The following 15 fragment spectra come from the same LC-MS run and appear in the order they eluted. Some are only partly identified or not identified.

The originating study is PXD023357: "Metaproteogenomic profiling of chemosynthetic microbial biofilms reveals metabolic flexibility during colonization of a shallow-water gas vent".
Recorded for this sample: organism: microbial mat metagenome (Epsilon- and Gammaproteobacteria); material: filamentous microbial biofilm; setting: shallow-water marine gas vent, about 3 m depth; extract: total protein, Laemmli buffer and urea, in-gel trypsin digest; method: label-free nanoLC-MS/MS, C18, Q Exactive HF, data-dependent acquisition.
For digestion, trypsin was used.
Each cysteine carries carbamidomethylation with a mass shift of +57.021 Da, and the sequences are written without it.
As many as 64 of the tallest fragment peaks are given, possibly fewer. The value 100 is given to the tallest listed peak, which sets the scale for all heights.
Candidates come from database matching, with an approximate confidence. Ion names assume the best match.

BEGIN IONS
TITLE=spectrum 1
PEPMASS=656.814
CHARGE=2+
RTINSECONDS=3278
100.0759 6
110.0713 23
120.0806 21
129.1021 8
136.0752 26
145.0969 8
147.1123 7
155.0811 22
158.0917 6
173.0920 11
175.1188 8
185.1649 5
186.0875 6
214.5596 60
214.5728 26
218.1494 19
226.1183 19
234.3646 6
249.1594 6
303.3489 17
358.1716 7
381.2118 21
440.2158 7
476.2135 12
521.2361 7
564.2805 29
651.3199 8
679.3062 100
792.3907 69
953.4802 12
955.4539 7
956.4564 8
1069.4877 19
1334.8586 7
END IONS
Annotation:
129.1021  y1-H2O+
136.0752  immonium Y
145.0969  a2+
147.1123  y1+
155.0811  b2-H2O+
158.0917  AN-CO internal
173.0920  b2+
186.0875  AN internal
218.1494  y2+
226.1183  b3-H2O+
358.1716  b4+
521.2361  b5+
564.2805  y5+
679.3062  y6+
792.3907  y7+
955.4539  y8+
956.4564  y8+ isotope
1069.4877  y9+
Best candidate: ATANYLN[Deamidated]SQMAK [high]
Molecular formula: C55H89N15O20S | Explained intensity: 61% | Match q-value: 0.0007 | Measured neutral mass: 1311.613 Da | Residues whose order the peaks leave open: A1-T2, S8-M10

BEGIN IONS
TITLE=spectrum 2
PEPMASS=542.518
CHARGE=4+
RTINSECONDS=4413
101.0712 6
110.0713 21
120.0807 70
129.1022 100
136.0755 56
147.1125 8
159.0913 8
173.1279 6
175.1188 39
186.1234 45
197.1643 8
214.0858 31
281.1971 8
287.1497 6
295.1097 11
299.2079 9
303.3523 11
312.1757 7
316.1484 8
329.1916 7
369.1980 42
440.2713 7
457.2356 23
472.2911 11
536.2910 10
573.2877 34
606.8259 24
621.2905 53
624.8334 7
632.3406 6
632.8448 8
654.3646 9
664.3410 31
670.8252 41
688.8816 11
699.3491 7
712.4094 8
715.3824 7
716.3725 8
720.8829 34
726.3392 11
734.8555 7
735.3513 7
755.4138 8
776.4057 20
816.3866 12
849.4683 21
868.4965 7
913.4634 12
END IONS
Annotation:
101.0712  immonium Q
110.0713  immonium H
120.0807  immonium F
136.0755  immonium Y
175.1188  y1+
186.1234  b3-H2O++
287.1497  y5++
295.1097  FM[Oxidation] internal
312.1757  y2+
369.1980  y3+
472.2911  b4-CH4SO+
536.2910  b4+
573.2877  y5+
621.2905  y11++
670.8252  y12++
699.3491  b5+
726.3392  y13-NH3++
734.8555  y13++
735.3513  y13++ isotope
816.3866  y14++
Best candidate: KLFM[Oxidation]YQVGRPNEN[Deamidated]GFGHR [fairly high]
Molecular formula: C96H143N29O27S | Explained intensity: 52% | Measured neutral mass: 2166.043 Da | Residues whose order the peaks leave open: K1-M4, G8-N13, G14-F15

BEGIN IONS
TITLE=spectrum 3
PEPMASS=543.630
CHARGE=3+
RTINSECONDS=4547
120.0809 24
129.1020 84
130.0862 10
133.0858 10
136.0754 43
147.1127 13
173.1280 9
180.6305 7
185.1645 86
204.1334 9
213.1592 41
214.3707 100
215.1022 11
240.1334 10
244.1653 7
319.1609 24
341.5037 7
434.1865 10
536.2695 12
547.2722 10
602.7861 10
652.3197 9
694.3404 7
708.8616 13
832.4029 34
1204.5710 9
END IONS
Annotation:
129.1020  y1-H2O+
130.0862  y1-NH3+
147.1127  y1+
185.1645  a2+
213.1592  b2+
215.1022  VD internal
319.1609  y3+
536.2695  y10-H2O++
547.2722  y5+
602.7861  y11++
652.3197  y12++
708.8616  y13++
832.4029  y8+
1204.5710  y11+
Best candidate: IVIVDEKGEVVD[Methyl]GDK [low] / IVIVDEKGE[Methyl]VVDGDK [very low]
Measured neutral mass: 1627.868 Da

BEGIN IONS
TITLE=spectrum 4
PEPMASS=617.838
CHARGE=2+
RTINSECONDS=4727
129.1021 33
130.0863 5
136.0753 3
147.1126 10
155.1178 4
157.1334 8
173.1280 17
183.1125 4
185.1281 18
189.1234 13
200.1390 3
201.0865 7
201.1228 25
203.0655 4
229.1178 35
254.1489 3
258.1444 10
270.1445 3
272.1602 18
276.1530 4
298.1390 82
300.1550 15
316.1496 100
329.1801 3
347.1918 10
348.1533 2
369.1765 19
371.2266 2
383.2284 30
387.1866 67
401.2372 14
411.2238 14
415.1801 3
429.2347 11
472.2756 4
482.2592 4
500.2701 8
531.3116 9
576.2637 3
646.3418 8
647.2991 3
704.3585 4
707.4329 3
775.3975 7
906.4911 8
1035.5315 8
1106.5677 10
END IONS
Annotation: none made
Best candidate: no reliable match
Measured neutral mass: 1233.661 Da

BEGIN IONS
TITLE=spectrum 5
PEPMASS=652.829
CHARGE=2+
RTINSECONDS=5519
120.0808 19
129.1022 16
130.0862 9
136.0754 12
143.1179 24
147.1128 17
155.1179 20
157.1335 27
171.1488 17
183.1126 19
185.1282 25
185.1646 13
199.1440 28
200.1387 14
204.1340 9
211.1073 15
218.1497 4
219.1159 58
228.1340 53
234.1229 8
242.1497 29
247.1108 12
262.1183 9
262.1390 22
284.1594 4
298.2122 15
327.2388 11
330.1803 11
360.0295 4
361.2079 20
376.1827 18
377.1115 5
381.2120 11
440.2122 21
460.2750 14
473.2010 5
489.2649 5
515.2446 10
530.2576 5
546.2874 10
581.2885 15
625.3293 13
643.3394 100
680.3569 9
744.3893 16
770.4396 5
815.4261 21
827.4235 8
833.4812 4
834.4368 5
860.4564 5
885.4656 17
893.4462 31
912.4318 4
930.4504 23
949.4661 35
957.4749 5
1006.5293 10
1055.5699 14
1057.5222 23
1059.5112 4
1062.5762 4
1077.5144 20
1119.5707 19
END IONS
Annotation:
120.0808  immonium F
129.1022  y1-H2O+
130.0862  y1-NH3+
147.1128  y1+
200.1387  a2+
204.1340  y2+
211.1073  b2-NH3+
228.1340  b2+
376.1827  y4+
440.2122  PGLGN[Deamidated] internal
473.2010  b4-NH3+
489.2649  y5+
530.2576  y11-H2O++
546.2874  y6+
643.3394  y7+
744.3893  y8+
815.4261  y9+
930.4504  y10+
1059.5112  y11-H2O+
1077.5144  y11+
Best candidate: LNFDATPGLGN[Deamidated]GK [fairly high]
Molecular formula: C57H89N15O20 | Explained intensity: 38% | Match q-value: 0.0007 | Measured neutral mass: 1303.643 Da | Residues whose order the peaks leave open: L1-N2, G10-N11

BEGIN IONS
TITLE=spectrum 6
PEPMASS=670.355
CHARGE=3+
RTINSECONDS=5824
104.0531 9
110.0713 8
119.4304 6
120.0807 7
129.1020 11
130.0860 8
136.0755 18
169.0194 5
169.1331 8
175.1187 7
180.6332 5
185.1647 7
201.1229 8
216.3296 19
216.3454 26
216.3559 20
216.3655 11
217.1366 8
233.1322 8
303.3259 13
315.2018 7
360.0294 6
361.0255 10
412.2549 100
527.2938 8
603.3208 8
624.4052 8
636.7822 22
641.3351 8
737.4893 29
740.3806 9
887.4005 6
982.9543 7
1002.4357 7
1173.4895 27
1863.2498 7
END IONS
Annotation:
104.0531  immonium M
129.1020  y1-H2O+
130.0860  y1-NH3+
201.1229  y2-NH3+
315.2018  y3+
412.2549  y4+
527.2938  b4+
624.4052  y6+
636.7822  b11++
641.3351  b5+
737.4893  y7+
887.4005  b7+
1002.4357  b8+
1173.4895  b10+
Best candidate: RQLD[Methyl]NMDDGNVIIVPPAK [medium] / R[Methyl]QLDNMDDGNVIIVPPAK [very low]
Measured neutral mass: 2008.043 Da

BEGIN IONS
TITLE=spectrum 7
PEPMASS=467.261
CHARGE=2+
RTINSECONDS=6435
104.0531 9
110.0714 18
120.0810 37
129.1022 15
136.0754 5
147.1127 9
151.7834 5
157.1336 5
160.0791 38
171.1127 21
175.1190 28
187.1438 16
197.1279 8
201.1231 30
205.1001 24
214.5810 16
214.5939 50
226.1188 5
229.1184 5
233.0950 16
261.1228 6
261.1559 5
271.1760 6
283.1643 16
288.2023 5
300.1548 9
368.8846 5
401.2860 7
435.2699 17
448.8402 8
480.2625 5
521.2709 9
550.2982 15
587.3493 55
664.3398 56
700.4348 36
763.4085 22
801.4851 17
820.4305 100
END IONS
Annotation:
120.0810  immonium F
171.1127  b2+
175.1190  y1+
271.1760  y2-NH3+
288.2023  y2+
435.2699  y3+
550.2982  y4+
664.3398  y5+
763.4085  y6+
820.4305  y7+
Best candidate: IGVNN[Deamidated]FIR [high]
Molecular formula: C42H68N12O12 | Explained intensity: 40% | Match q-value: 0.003 | Measured neutral mass: 932.507 Da | Residues whose order the peaks leave open: none

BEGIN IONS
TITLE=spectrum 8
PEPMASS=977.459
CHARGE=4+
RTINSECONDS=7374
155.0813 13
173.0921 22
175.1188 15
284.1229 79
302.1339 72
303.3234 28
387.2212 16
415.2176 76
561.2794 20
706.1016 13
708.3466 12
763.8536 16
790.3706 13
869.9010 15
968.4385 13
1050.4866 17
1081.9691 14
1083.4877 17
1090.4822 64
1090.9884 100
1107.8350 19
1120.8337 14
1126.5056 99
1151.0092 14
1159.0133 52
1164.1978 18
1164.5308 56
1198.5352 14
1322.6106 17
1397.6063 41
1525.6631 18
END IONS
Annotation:
155.0813  b2-H2O+
173.0921  b2+
175.1188  y1+
284.1229  b3-H2O+
302.1339  b3+
387.2212  a4+
415.2176  b4+
561.2794  y5+
708.3466  y6+
869.9010  y16++
1050.4866  y28+++
1081.9691  y20-NH3++
1090.4822  y20++
1090.9884  y20++ isotope
1107.8350  y30+++
1159.0133  y21++
1164.5308  y32+++
1322.6106  y24++
1397.6063  y13+
Best candidate: ATEILGGDFTKEN[Deamidated]LVHPNDDVNKGQSSNDTFPTGMR via the M+1 peak [low] / ATELLGGDFTKENLVHPNDDVNKGQSSNDTFPTGMR via the M+2 peak [very low]
Measured neutral mass: 3905.807 Da (M+1 peak)

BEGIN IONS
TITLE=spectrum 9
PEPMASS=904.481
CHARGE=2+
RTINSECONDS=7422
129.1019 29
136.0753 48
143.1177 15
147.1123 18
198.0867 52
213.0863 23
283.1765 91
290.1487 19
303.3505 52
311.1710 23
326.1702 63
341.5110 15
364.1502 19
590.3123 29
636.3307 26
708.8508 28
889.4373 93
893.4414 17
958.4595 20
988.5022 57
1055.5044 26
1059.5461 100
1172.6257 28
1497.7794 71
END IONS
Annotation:
129.1019  y1-H2O+
147.1123  y1+
198.0867  b3+
213.0863  PD internal
283.1765  a4+
311.1710  b4+
326.1702  IPD internal
590.3123  y6+
636.3307  b7+
889.4373  y9+
988.5022  y10+
1059.5461  y11+
1172.6257  y12+
1497.7794  y15+
Best candidate: [Delta:H(2)C(2)]-GGGIPDLIAVGQNPSGTTK [very low]
Measured neutral mass: 1806.947 Da

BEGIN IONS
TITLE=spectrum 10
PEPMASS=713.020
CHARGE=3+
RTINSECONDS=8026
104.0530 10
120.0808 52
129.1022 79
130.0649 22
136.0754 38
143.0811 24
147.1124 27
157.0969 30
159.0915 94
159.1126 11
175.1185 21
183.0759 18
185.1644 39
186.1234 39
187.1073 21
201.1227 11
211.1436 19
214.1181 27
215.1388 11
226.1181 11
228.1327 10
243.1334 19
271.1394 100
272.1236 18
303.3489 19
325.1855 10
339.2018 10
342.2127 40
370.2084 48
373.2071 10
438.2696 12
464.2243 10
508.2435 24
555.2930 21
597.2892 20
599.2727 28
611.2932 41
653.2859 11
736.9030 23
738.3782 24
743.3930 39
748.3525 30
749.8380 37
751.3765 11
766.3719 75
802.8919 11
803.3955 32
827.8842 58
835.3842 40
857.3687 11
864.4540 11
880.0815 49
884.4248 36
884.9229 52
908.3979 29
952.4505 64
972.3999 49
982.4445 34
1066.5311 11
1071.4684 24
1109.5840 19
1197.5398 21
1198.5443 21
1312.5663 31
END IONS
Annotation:
120.0808  immonium F
129.1022  a2+
157.0969  b2+
159.0915  immonium W
159.1126  VS-CO internal
175.1185  y1+
186.1234  VN-CO internal
187.1073  VS internal
214.1181  VN internal
271.1394  b3+
342.2127  a4+
370.2084  b4+
464.2243  y3+
599.2727  y9++
611.2932  y4+
748.3525  y5+
749.8380  y12++
827.8842  y14++
835.3842  y6+
884.4248  y15++
884.9229  y15++ isotope
982.4445  y7+
1197.5398  y9+
1198.5443  y9+ isotope
1312.5663  y10+
Best candidate: GVNVIGVSVDSQFSHFAW[Dioxidation]R [fairly high]
Molecular formula: C96H141N27O29 | Explained intensity: 53% | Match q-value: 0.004 | Measured neutral mass: 2136.038 Da | Residues whose order the peaks leave open: G1-V2, G6-V7, S8-V9, S11-Q12, A17-W18

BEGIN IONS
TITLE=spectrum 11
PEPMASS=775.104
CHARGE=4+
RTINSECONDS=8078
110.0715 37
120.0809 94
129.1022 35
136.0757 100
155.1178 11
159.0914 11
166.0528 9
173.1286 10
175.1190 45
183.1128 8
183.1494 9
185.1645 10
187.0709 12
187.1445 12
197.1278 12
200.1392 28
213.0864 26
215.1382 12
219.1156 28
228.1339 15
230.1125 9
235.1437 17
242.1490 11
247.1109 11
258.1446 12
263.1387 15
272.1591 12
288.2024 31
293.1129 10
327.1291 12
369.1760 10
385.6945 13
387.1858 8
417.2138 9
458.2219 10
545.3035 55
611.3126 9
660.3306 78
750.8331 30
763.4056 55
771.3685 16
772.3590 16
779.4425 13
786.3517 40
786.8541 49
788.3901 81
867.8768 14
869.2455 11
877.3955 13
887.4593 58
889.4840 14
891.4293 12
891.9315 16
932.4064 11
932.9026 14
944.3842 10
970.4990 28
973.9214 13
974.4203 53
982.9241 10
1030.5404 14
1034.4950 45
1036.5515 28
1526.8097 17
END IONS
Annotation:
110.0715  immonium H
120.0809  immonium F
136.0757  immonium Y
159.0914  immonium W
175.1190  y1+
200.1392  VQ-CO internal
213.0864  PD internal
219.1156  VM[Oxidation]-CO internal
228.1339  VQ internal
247.1109  VM[Oxidation] internal
288.2024  y2+
293.1129  YE internal
385.6945  y7-H2O++
545.3035  y5+
660.3306  y6+
750.8331  b11++
771.3685  y7-NH3+
786.3517  b12++
786.8541  b12++ isotope
788.3901  y7+
867.8768  b13++
877.3955  b6+
887.4593  y8+
932.4064  b14++
932.9026  b14++ isotope
970.4990  y9-CH4SO+
973.9214  b15-H2O++
974.4203  b15-NH3++
982.9241  b15++
1034.4950  y9+
Best candidate: HWDKYFPDFTYAYETVM[Oxidation]VQN[Deamidated]GAELR [high]
Molecular formula: C143H197N33O43S | Explained intensity: 69% | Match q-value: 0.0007 | Measured neutral mass: 3096.387 Da | Residues whose order the peaks leave open: H1-F6, P7-Y11, G21-E23

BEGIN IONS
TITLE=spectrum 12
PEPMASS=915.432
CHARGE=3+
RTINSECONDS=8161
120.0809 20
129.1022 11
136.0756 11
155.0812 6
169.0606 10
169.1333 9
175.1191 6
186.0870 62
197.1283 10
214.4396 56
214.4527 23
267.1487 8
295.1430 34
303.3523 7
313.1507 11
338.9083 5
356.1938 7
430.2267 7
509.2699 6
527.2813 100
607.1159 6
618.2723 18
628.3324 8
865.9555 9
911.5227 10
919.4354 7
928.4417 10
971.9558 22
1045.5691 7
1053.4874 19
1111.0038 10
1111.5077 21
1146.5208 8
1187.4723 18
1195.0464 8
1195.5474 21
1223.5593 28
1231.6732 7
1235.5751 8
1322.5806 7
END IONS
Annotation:
129.1022  y1-H2O+
136.0756  immonium Y
155.0812  GP internal
169.0606  b2-NH3+
169.1333  PV-CO internal
186.0870  b2+
197.1283  PV internal
356.1938  b4+
430.2267  y4+
509.2699  y5-H2O+
527.2813  y5+
628.3324  y6+
911.5227  y9+
919.4354  y17-H2O++
928.4417  y17++
971.9558  y18++
1053.4874  y19++
1111.0038  y20++
1111.5077  y20++ isotope
1146.5208  y21++
1195.0464  y22++
1195.5474  y22++ isotope
1223.5593  y23++
Best candidate: ANLGPADYSPYPVATYDGILTPPEGK with a potassium ion in place of a proton (+37.956 Da); the site is not settled [low]
Measured neutral mass: 2743.274 Da

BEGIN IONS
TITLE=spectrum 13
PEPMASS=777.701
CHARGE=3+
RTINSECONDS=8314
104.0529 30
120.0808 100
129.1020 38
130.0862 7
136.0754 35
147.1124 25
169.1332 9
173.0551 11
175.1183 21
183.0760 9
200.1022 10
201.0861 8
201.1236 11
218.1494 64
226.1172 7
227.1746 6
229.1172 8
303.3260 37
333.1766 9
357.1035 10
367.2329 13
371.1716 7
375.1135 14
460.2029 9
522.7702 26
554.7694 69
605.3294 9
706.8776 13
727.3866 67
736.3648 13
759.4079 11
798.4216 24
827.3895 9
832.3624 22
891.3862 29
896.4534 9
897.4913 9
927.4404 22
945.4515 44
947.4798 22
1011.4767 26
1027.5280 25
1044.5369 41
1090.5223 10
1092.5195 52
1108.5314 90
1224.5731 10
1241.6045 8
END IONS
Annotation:
104.0529  immonium M
120.0808  immonium F
129.1020  y1-H2O+
130.0862  y1-NH3+
147.1124  y1+
173.0551  b2+
201.1236  y2-NH3+
218.1494  y2+
229.1172  DI internal
333.1766  y3+
357.1035  b4-H2O+
375.1135  b4+
522.7702  y10-CH4SO++
554.7694  y10++
832.3624  b8+
896.4534  y8+
927.4404  b9-H2O+
945.4515  b9+
947.4798  y9-CH4SO+
1011.4767  y9+
1044.5369  y10-CH4SO+
1090.5223  y10-H2O+
1092.5195  b10+
1108.5314  y10+
Best candidate: DGSDITDKLFMPN[Deamidated]GFM[Oxidation]IVDAK [fairly high]
Molecular formula: C102H159N23O35S2 | Explained intensity: 66% | Measured neutral mass: 2330.081 Da | Residues whose order the peaks leave open: D1-G2, S3-D4, I5-K8, G14-V18

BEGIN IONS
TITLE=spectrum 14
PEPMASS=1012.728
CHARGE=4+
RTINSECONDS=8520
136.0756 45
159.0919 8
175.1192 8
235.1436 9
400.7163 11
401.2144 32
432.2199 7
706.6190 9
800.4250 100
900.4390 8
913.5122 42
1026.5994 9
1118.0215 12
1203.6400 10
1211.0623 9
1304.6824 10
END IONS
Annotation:
136.0756  immonium Y
159.0919  immonium W
175.1192  y1+
400.7163  y8++
401.2144  y8++ isotope
432.2199  y4+
800.4250  y8+
913.5122  y9+
1026.5994  y10+
1304.6824  y12+
Best candidate: REDKIEMSLNLSPTWSETN[Deamidated]WYCDYILPTGLAGER via the M+2 peak [very low] / REDKIEMSLN[Deamidated]LSPTWSETNWYCDYILPTGLAGER via the M+2 peak [very low]
Measured neutral mass: 4046.883 Da (M+2 peak)

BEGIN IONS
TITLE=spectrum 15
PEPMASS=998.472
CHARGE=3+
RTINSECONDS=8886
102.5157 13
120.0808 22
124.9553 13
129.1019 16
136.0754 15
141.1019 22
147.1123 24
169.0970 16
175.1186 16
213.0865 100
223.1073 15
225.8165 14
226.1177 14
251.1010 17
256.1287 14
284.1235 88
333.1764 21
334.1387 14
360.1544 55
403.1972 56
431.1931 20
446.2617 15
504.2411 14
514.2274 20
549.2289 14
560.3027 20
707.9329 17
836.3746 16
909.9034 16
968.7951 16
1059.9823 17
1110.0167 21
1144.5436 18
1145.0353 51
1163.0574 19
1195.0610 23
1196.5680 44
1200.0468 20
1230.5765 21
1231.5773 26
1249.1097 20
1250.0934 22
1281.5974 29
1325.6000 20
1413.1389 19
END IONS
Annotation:
120.0808  immonium F
129.1019  y1-H2O+
141.1019  a2+
147.1123  y1+
169.0970  b2+
256.1287  a3+
284.1235  b3+
333.1764  y3+
360.1544  PDF internal
403.1972  a4+
431.1931  b4+
446.2617  y4+
514.2274  b5-H2O+
560.3027  y5+
1110.0167  y20++
1196.5680  y10+
1230.5765  b13+
1231.5773  y23++
1413.1389  y26++
Best candidate: APDFTATAVLADGQ[Ammonia-loss]IVEDFNLM[Oxidation]DNLGEK [very low] / APDFTATAVLADGQIVEDFN[Ammonia-loss]LM[Oxidation]DNLGEK [very low]
Measured neutral mass: 2992.394 Da